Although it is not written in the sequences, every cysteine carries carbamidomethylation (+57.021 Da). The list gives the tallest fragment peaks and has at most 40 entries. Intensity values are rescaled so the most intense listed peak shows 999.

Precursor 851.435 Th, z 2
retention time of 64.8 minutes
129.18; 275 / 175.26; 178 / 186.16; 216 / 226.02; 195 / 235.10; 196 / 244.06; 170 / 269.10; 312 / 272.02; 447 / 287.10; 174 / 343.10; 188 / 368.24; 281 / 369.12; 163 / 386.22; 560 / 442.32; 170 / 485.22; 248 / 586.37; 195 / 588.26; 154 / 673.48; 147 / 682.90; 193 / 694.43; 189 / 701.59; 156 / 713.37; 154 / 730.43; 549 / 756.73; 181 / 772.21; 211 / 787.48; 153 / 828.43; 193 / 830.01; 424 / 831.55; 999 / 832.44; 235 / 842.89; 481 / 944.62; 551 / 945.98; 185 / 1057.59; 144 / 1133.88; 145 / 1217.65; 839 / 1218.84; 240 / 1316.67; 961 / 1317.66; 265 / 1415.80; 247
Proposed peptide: (carb)-DKVVCLLTGSQGEPR
Posterior probability: 80%
Other candidates: DK(carb)VVCLLTGSQGEPR (prob. 5%); another sequence or form (prob. 15%)
These differ only in where the modification sits.
Precursor neutral mass: 1700.855 Da
Fragment matches, taking the likeliest candidate: [(175.26, "y1"), (269.10, "b2-H2O"), (287.10, "b2"), (368.24, "b3-H2O"), (386.22, "b3"), (485.22, "b4"), (586.37, "y5"), (673.48, "y6"), (713.37, "y7-NH3"), (730.43, "y7"), (831.55, "y8"), (832.44, "y8 isotope"), (842.89, "prec-H2O^2+"), (944.62, "y9"), (1057.59, "y10"), (1217.65, "y11"), (1218.84, "y11 isotope"), (1316.67, "y12"), (1317.66, "y12 isotope"), (1415.80, "y13")]

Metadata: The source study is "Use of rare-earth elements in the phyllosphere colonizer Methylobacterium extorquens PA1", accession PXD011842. Organism(s): Methylorubrum extorquens PA1. Recorded for this sample: strain: PA1; material: bacterial cells. The protein sample was treated with trypsin for digestion. Peptides were fragmented with HCD and the spectra were recorded on Orbitrap Fusion. MS2 resolution: low (0.5 m/z tolerance).